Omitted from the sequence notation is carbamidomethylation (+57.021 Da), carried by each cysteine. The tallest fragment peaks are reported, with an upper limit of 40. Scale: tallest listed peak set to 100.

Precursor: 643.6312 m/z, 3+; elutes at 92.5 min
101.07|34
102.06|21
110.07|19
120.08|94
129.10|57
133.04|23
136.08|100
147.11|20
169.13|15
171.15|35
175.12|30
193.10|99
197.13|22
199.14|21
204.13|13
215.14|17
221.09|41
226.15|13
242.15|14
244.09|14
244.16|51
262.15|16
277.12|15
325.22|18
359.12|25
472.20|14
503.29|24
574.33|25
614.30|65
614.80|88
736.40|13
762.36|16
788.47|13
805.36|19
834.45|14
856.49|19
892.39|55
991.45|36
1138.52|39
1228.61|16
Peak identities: 175.12: y1+ +R, 262.15: y2+ +S, 805.36: y6+, 892.39: y7+ +S, 991.45: y8+ +V, 1138.52: y9+ +F, 221.09: b2+ +GY, 193.10: a2+, 242.15: internal QL, 244.09: internal DQ, 359.12: internal DDQ, 101.07: imm Q, 102.06: imm E, 110.07: imm H, 120.08: imm F, 136.08: imm Y
Top candidate: GYVDDQLFVSYNHESR [high]
Modified residues: none
Theoretical neutral mass: 1927.8701 Da
Bonds covered: 7 of 15
Precursor neutral mass: 1927.872 Da

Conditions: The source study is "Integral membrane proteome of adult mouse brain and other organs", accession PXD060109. Sample source (organism): Mus musculus. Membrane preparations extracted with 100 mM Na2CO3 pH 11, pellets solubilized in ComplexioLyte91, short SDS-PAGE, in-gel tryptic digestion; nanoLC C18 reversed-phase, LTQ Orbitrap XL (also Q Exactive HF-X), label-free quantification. Sample conditions: genotype: wild type; material: bladder; extract: integral membrane fraction (carbonate-extracted); time: adult. The proteins were cleaved with trypsin.